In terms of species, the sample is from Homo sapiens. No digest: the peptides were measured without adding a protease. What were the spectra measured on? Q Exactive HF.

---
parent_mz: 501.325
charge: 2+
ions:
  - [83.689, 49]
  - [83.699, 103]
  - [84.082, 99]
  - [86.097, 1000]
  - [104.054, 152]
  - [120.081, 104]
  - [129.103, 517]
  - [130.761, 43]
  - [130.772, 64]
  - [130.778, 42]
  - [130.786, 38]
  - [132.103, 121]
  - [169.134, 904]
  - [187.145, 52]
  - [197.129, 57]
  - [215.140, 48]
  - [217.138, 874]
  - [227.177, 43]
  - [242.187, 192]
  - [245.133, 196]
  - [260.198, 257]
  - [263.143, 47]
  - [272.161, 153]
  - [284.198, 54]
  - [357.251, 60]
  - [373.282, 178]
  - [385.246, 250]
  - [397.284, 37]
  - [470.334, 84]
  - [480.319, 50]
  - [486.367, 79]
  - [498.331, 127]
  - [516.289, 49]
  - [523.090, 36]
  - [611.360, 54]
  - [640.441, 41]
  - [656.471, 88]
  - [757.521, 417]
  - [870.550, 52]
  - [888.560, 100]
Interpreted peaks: 132.10: y1 +L, 260.20: y2 +K, 373.28: y3 +L, 486.37: y4 +I, 656.47: y6 +GL, 757.52: y7 +T, 888.56: y8 +M, 245.13: b2 +LM, 516.29: b5 +TGL, 870.55: b8 +ILK, 242.19: y2-H2O, 611.36: b6-H2O, 217.14: a2, 227.18: int(LI), 272.16: int(TGL), 284.20: int(GLI), 385.25: int(TGLI), 397.28: int(GLIL), 84.08: K-NH3 immonium, 86.10: L/I immonium, 104.05: M immonium
Best hit: LMTGLILKL [very high]
Elemental formula: C47H88N10O11S; Matched intensity: 64%; From protein: Ammonium transporter Rh type A (RHAG, Q02094); Precursor neutral mass: 1000.635 Da; Order taken from the database: G4-L5